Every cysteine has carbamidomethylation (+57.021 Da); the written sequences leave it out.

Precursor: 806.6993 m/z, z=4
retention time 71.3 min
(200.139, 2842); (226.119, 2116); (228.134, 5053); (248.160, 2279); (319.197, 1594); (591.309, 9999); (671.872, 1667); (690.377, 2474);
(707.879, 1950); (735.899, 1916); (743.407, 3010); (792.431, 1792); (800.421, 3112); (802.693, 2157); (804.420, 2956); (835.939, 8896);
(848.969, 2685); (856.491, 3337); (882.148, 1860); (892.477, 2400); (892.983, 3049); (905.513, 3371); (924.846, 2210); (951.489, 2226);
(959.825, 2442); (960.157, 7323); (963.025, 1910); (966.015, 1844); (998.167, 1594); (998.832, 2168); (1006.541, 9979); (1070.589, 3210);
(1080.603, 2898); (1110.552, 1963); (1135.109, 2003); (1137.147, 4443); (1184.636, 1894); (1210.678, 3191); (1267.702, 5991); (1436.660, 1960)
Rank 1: [Gln->pyro-Glu]-QILNKYLVEKSDLLVRYTIFNVGSGAATK
ID confidence: confident
Chemical formula: C148H239N37O43; Precursor error: +0.9 ppm; Share of listed intensity explained: 66%; Bond coverage: 18 of 28; Taxon: Drosophila melanogaster; Measured neutral mass: 3222.768 Da; Order not fixed by the main ion series: Q1-N4, V15-T18, G23-A26, T28-K29
Peak assignments:
m/z 248.160: y(2)+
m/z 319.197: y(3)+
m/z 591.309: y(7)+
m/z 690.377: y(8)+
m/z 804.420: y(9)+
m/z 951.489: y(10)+
m/z 792.431: y(15)++
m/z 848.969: y(16)++
m/z 905.513: y(17)++
m/z 963.025: y(18)++
m/z 1006.541: y(19)++
m/z 1070.589: y(20)++
m/z 1135.109: y(21)++
m/z 1184.636: y(22)++
m/z 882.148: y(24)+++
m/z 924.846: y(25)+++
m/z 743.407: b(6)+
m/z 856.491: b(7)+
m/z 707.879: b(12)++
m/z 1080.603: b(18)++
m/z 1137.147: b(19)++
m/z 1210.678: b(20)++
m/z 1267.702: b(21)++
m/z 200.139: int(LN-CO)
m/z 228.134: int(LN)

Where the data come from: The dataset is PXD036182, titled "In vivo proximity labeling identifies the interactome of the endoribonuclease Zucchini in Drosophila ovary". Sample from Drosophila melanogaster. Experimental condition: material: ovary; extract: streptavidin-enriched biotinylated peptides. Proteolysis: trypsin. Acquired on Orbitrap Eclipse with HCD.